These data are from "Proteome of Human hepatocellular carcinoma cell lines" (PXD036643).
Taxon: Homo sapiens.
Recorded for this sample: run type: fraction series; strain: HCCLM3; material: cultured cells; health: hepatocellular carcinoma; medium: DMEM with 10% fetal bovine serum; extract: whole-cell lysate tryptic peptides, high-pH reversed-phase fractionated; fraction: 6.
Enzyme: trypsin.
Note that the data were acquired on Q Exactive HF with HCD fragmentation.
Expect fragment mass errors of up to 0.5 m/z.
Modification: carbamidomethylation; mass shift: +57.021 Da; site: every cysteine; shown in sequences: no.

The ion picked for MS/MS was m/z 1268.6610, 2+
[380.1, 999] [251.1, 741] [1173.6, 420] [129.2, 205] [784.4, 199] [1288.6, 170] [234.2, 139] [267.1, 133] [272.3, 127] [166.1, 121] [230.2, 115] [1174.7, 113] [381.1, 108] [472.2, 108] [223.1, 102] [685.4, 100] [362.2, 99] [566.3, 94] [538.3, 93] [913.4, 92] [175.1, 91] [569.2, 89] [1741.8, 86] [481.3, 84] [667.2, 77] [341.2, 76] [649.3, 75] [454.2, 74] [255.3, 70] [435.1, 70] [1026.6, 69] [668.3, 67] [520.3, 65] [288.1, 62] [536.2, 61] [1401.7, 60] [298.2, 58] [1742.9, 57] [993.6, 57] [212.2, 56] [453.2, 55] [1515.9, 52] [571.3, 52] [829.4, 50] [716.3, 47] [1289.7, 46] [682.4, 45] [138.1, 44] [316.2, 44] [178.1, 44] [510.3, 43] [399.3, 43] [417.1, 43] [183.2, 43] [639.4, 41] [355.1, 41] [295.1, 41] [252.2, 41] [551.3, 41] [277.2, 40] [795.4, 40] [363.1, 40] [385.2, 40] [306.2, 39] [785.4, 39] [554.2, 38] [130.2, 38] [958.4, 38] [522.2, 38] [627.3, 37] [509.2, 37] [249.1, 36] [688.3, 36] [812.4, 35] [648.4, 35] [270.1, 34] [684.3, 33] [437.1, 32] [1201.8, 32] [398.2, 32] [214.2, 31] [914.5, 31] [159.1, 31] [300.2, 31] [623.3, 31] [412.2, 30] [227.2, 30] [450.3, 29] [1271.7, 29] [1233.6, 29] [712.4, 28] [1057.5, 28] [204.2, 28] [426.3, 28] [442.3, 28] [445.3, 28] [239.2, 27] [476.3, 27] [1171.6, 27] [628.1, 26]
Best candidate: LHEWTKPENLDFIEVNVSLPR, 99%
Modifications: none; Formula: C116H178N30O34; Precursor mass error: -1.9 ppm; Intensity explained: 58%; Residues the ladder does not order: L1-H2, P7-E8
Identified fragments:
- 175.1: y(1)
- 272.3: y(2)
- 385.2: y(3)
- 472.2: y(4)
- 571.3: y(5)
- 685.4: y(6)
- 784.4: y(7)
- 913.4: y(8)
- 1026.6: y(9)
- 1173.6: y(10)
- 1288.6: y(11)
- 1401.7: y(12)
- 1515.9: y(13)
- 1741.8: y(15)
- 251.1: b(2)
- 380.1: b(3)
- 566.3: b(4)
- 667.2: b(5)
- 795.4: b(6)
- 454.2: y(4)-H2O
- 554.2: y(5)-NH3
- 1271.7: y(11)-NH3
- 362.2: b(3)-H2O
- 649.3: b(5)-H2O
- 223.1: a(2)
- 538.3: a(4)
- 159.1: immonium W
- 381.1: b(3) isotope
- 785.4: y(7) isotope
- 914.5: y(8) isotope
- 1174.7: y(10) isotope
- 1289.7: y(11) isotope
- 1742.9: y(15) isotope